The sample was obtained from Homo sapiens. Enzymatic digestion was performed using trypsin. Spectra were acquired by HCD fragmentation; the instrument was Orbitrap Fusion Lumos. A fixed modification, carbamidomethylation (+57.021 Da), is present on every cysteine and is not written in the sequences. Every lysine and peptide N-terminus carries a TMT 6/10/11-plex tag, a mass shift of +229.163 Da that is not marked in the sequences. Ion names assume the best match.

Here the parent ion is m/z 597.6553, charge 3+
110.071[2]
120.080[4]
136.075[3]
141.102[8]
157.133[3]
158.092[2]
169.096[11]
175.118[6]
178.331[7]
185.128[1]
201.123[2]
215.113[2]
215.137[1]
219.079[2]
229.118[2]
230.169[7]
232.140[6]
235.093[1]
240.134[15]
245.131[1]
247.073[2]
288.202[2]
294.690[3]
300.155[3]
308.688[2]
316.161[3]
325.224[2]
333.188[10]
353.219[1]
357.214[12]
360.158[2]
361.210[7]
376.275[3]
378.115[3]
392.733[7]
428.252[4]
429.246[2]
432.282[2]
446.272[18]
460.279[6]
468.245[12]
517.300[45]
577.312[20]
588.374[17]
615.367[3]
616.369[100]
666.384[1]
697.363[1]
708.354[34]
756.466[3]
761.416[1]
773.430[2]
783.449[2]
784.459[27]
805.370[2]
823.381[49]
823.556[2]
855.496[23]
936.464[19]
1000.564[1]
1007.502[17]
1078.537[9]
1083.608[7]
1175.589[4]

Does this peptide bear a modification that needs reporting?
No.

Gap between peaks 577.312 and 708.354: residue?
A residue mass of 131.040, that of methionine (M), matches the observed gap of 131.042.

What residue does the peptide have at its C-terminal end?
Arginine, symbol R.

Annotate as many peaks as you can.
175.118: y1 +R; 232.140: y2 +G; 333.188: y3 +T; 446.272: y4 +L; 577.312: y5 +M; 708.354: y6 +M; 823.381: y7 +D; 936.464: y8 +L; 1007.502: y9 +A; 1078.537: y10 +A; 1175.589: y11 +P; 361.210: b1 +M; 460.279: b2 +V; 517.300: b3 +G; 616.369: b4 +V; 784.459: b6 +PA; 855.496: b7 +A; 1083.608: b9 +LD; 158.092: y1-NH3; 215.113: y2-NH3; 316.161: y3-NH3; 429.246: y4-NH3; 805.370: y7-H2O; 432.282: a2; 588.374: a4; 756.466: a6; 141.102: PA-CO internal; 157.133: AL-CO internal; 169.096: PA internal; 185.128: AL internal; 201.123: LD-CO internal; 215.137: LT internal; 219.079: DM-CO internal; 229.118: LD internal; 240.134: PAA internal; 245.131: ML internal; 247.073: DM internal; 300.155: ALD internal; 353.219: VGVP internal; 360.158: LDM internal; 378.115: DMM internal; 468.245: PAALD internal; 230.169: tag ion

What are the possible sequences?
* MVGVPAALDMMLTGR - confident

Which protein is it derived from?
Trifunctional enzyme subunit alpha, mitochondrial (HADHA, P40939), residues 191 to 205.

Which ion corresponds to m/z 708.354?
The peak at m/z 708.354 is the ion y6, which here means the last 6 residues (MMLTGR), charge 1+.

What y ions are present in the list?
y1, y2, y3, y4, y5, y6, y7, y8, y9, y10 and y11.